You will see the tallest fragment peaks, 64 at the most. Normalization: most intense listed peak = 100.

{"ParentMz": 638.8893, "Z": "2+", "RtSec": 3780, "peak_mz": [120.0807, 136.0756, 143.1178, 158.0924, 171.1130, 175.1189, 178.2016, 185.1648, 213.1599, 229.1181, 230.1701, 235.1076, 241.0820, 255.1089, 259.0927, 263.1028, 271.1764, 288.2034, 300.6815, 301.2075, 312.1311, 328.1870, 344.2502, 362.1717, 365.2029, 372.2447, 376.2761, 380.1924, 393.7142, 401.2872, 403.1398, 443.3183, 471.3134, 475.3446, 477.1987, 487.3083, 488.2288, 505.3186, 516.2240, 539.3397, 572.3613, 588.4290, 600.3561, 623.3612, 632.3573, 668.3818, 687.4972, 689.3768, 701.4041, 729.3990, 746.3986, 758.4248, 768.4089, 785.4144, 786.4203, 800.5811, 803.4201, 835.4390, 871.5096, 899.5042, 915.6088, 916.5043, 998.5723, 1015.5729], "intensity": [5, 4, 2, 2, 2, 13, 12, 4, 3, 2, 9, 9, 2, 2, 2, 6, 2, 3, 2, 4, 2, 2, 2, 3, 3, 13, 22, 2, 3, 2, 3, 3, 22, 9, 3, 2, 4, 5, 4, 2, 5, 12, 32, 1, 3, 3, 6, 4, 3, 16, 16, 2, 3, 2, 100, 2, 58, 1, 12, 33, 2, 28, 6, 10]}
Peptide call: DFVDLVLVK(tmt) (confidence 99%)
PTMs: a TMT 6/10/11-plex tag on K9; Formula: C58[13C]4H102N11[15N]O16; Monoisotopic mass: 1275.7641 Da; Mass error: -0.1 ppm; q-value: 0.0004; Protein match: StAR-related lipid transfer protein 5 (Stard5, Q9EPQ7); Protein positions: 115-123; Observed mass: 1275.764 Da
Fragment matches:
376.2761	y1
475.3446	y2
588.4290	y3
687.4972	y4
344.2502	y4(2+)
800.5811	y5
915.6088	y6
263.1028	b2
362.1717	b3
477.1987	b4
235.1076	a2
120.0807	F immonium
230.1701	tag ion

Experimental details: Biological source: Mus musculus. The sample: run type: fraction series; material: liver; genotype: Hlcs floxed; time: 24 h fasted; tmt mix: eGFP-injected control and iCre-injected Hlcs liver knockout; fraction: 2. The proteins had been digested by trypsin. Recorded with HCD fragmentation (instrument: Orbitrap Fusion Lumos).